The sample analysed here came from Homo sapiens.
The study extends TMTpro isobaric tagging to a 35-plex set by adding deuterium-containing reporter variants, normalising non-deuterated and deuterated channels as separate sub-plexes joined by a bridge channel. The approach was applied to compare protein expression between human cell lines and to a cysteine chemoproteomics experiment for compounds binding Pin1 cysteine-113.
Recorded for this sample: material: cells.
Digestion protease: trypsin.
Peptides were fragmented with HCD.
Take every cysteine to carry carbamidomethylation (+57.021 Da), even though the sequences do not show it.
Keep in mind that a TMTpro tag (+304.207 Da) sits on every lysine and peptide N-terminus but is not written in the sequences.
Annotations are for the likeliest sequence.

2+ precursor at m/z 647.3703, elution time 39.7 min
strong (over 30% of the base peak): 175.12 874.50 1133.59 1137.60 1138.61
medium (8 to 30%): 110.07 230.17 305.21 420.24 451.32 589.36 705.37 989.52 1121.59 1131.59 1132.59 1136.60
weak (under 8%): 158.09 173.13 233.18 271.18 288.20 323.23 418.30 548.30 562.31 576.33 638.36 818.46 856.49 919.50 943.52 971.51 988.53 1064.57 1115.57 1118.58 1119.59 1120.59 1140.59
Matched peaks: y1-NH3+ 158.09, y1+ 175.12, y2-NH3+ 271.18, y2+ 288.20, whole tag 305.21, b1+ 420.24, b3+ 576.33, y5+ 589.36, prec-H2O++ 638.36, b4+ 705.37, b5+ 818.46, y8-H2O+ 856.49, y8+ 874.50, b6+ 919.50, b7-H2O+ 988.53, b7-NH3+ 989.52
Candidate: N(deam)GVELTSLR
P(correct): 0.99
Modifications: deamidation on N1; Monoisotopic mass: 1292.7261 Da; Error: -0.0 ppm; Intensity explained: 48%; Backbone bonds with an ion: 7 of 8